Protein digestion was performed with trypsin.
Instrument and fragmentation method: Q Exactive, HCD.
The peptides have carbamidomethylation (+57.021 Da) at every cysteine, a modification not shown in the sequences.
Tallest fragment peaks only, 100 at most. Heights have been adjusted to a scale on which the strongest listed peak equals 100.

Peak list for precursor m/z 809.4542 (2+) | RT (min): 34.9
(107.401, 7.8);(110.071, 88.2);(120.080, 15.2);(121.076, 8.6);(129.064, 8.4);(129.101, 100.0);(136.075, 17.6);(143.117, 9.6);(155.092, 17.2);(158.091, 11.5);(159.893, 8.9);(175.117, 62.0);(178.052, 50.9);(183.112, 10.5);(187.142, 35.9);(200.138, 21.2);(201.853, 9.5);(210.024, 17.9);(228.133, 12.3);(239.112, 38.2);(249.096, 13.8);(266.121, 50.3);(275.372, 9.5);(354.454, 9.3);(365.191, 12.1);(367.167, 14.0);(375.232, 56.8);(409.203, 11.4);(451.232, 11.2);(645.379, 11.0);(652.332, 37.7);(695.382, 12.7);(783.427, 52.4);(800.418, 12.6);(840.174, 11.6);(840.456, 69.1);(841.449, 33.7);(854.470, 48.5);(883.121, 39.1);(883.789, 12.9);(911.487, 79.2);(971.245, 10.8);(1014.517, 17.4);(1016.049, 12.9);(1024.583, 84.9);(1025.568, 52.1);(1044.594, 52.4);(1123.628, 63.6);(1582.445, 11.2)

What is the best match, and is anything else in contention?
1. KTHQVLAGPPVDLSR, probability 99%

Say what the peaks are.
[(110.071, "Imm-H"), (158.091, "y1-NH3"), (175.117, "y1"), (365.191, "int(HQV)"), (367.167, "int(THQ)"), (375.232, "y3"), (409.203, "int(PPVD)"), (783.427, "y7"), (840.456, "y8"), (911.487, "y9"), (1024.583, "y10"), (1123.628, "y11")]